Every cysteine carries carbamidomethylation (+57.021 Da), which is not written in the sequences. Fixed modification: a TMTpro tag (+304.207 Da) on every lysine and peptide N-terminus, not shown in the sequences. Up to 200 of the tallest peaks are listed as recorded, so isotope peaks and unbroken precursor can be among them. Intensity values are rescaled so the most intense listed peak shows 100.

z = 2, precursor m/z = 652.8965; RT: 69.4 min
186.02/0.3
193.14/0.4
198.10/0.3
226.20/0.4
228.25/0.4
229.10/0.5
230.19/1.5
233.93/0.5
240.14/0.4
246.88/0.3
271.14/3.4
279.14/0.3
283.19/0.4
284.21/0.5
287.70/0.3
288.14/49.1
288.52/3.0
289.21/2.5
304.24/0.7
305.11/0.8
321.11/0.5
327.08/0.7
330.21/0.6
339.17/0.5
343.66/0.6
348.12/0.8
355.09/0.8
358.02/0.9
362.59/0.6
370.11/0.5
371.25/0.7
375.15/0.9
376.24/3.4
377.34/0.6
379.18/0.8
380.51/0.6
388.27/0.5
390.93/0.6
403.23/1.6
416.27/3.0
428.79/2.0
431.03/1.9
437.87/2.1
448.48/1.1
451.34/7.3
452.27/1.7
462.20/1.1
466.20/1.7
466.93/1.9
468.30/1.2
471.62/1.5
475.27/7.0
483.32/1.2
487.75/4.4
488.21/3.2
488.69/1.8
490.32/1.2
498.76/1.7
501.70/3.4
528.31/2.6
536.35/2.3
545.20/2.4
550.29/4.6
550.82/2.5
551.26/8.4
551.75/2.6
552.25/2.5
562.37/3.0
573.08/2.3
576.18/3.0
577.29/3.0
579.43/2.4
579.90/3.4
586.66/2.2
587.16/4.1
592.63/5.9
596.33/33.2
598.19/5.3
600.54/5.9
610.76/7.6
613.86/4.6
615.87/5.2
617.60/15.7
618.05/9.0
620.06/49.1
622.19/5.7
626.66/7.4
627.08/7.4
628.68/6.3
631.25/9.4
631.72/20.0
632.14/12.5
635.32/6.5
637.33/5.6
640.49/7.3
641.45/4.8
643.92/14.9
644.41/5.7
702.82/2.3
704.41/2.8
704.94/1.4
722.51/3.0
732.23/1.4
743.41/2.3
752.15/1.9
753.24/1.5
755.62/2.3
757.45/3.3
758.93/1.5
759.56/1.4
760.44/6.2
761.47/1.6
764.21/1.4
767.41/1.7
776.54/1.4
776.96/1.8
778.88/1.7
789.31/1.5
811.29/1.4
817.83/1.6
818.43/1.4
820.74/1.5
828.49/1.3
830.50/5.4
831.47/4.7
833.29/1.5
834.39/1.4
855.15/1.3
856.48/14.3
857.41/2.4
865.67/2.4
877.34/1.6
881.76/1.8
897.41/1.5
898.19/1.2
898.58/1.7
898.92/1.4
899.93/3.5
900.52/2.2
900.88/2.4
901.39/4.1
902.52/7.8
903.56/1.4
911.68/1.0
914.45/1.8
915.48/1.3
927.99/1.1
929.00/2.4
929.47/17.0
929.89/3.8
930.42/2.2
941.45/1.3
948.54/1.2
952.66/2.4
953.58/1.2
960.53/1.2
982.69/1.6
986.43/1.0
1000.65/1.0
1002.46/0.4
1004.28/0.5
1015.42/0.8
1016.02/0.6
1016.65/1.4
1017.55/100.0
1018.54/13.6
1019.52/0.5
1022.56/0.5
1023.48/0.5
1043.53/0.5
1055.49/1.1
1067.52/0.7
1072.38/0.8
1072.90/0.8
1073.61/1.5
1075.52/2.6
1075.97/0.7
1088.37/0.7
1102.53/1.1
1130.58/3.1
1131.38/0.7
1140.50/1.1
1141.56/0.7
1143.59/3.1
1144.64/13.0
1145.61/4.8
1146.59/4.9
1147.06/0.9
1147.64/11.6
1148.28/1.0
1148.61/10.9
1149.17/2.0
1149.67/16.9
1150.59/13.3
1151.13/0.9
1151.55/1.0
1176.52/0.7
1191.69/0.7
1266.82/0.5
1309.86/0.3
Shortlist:
1. AVSVVAADLR, probability 0.99
Molecular formula: C51[13C]7H102N14[15N]2O17; Monoisotopic mass: 1303.7784 Da; Precursor error: +0.0 ppm; Share of listed intensity explained: 30%; Bond coverage: 7 of 9; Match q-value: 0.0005; Source protein: 1,4-alpha-glucan branching enzyme GlgB (glgB, A0A291QGH9); Position in protein: 177-186; Organism: Streptomyces formicae; Measured neutral mass: 1303.778 Da
Matched peaks: 288.14: y(2) | 743.41: y(7) | 830.50: y(8) | 929.47: y(9) | 376.24: b(1) | 475.27: b(2) | 562.37: b(3) | 760.44: b(5) | 902.52: b(7) | 1017.55: b(8) | 1130.58: b(9) | 271.14: y(2)-NH3 | 528.31: y(5)-NH3 | 643.92: precursor-H2O 2+ | 377.34: b(1) isotope | 761.47: b(5) isotope | 903.56: b(7) isotope | 1018.54: b(8) isotope | 1131.38: b(9) isotope

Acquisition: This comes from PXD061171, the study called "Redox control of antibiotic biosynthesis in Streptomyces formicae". Organism: Streptomyces formicae. The sample: material: whole-cell biomass; medium: SFM agar; time: 5 days growth. Enzyme: trypsin. Spectra were acquired by CID fragmentation; the instrument was Orbitrap Eclipse. Fragment tolerance: 0.5 m/z.